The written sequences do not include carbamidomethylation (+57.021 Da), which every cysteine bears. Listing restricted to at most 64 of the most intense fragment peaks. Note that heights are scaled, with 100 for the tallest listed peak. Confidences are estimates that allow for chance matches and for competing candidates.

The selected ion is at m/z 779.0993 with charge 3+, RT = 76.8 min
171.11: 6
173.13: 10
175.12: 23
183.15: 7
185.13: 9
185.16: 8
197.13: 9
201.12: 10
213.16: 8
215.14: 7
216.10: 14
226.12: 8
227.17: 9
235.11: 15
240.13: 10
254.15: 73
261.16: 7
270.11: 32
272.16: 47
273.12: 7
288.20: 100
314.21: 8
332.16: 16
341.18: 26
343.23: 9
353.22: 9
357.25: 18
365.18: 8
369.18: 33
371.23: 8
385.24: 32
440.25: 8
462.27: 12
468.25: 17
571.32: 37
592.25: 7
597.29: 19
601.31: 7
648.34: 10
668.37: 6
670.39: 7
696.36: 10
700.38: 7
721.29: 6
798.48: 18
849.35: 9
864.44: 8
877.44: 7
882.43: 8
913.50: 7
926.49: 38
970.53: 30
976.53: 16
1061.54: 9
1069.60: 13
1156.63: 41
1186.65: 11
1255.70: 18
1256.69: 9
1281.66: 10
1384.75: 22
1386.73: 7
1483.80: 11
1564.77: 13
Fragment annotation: 175.12 = y1, 288.20 = y2, 571.32 = y5, 670.39 = y6, 798.48 = y7, 970.53 = y9, 1069.60 = y10, 1156.63 = y11, 1255.70 = y12, 1384.75 = y13, 1483.80 = y14, 926.49 = y18(2+), 272.16 = b3, 385.24 = b4, 254.15 = b3-H2O, 357.25 = a4, 173.13 = internal SL-CO, 185.16 = internal LV-CO, 197.13 = internal VP, 201.12 = internal SL, 213.16 = internal LV, 227.17 = internal LL, 270.11 = internal PGD, 314.21 = internal SLL, 369.18 = internal VPGD, 440.25 = internal DKVP, 468.25 = internal PGDVV, 597.29 = internal PGDVVE
Putative peptide: ASLLVPGDVVEVSVGDKVPADIR
Probability correct: 99%
Elemental formula: C103H175N27O34 | Monoisotopic mass: 2334.2795 Da | Precursor mass error: -1.5 ppm | Share of listed intensity explained: 67% | Species: Dreissena polymorpha

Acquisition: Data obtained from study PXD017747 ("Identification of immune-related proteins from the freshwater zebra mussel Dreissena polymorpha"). Sample: Dreissena polymorpha. The protease here was trypsin. These spectra were measured on Q Exactive HF.